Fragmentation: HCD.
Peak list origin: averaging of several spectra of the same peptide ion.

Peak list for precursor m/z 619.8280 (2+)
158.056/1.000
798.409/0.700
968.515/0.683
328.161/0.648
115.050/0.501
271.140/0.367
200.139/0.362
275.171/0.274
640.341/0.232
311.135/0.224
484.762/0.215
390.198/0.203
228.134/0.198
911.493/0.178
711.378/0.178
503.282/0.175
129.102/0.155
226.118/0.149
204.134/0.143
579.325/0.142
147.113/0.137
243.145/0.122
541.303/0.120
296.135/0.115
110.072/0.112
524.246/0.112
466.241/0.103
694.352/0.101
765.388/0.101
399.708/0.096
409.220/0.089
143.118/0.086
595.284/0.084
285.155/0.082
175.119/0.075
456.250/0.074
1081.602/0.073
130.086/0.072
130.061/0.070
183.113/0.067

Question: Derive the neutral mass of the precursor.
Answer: Using (m/z − 1.00728) × 2, the mass is 1237.641 Da.

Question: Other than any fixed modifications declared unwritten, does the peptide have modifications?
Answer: Yes, the peptide carries carbamylation on the N-terminus.

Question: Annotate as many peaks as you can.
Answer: 147.11 (y1), 204.13 (y2), 275.17 (y3), 390.20 (y4), 503.28 (y5), 640.34 (y6), 711.38 (y7), 798.41 (y8), 399.71 (y8++), 911.49 (y9), 456.25 (y9++), 968.52 (y10), 484.76 (y10++), 1081.60 (y11), 541.30 (y11++), 158.06 (b1), 271.14 (b2), 328.16 (b3), 129.10 (y1-H2O), 130.09 (y1-NH3), 694.35 (y7-NH3), 311.14 (b3-NH3), 130.06 (a1), 243.15 (a2), 296.14 (SAH internal), 409.22 (ISAH internal), 110.07 (immonium H)

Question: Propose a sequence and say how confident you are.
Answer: [Carbamyl]-NIGISAHIDAGK
Probability: 0.99
Runners-up: none found

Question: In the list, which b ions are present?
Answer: b1, b2 and b3.

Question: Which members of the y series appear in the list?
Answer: y1, y2, y3, y4, y5, y6, y7, y8, y9, y10 and y11.

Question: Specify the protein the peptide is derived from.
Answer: Elongation factor G (fusA, P0A6M8), residues 12 to 23.